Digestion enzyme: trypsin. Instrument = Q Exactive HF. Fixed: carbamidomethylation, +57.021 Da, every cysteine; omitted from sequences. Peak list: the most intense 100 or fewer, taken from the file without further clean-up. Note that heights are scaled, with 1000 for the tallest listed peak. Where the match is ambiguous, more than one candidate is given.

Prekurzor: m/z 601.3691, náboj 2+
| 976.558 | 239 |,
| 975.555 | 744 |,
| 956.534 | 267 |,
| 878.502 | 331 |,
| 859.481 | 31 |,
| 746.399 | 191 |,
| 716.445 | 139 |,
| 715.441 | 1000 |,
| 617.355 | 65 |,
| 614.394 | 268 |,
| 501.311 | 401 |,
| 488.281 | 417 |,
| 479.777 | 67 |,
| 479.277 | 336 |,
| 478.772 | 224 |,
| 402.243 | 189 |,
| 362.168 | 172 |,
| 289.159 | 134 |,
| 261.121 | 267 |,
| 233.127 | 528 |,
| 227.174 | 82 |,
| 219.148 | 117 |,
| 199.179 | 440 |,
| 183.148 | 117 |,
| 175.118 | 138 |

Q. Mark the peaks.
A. 175.118 (y1); 199.179 (a2); 227.174 (b2); 233.127 (PY-28 internal); 261.121 (PY internal); 289.159 (y3); 362.168 (PYT internal); 402.243 (y4); 479.277 (y9-18(2+)); 479.777 (y9-18(2+) 13C); 488.281 (y9(2+)); 501.311 (y5); 614.394 (y6); 715.441 (y7); 716.445 (y7 13C); 878.502 (y8); 975.555 (y9); 976.558 (y9 13C)

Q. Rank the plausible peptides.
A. LLPYTIVLGGR
Confidence: 99%

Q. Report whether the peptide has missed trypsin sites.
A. Missed sites: 0.

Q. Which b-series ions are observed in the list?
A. b2.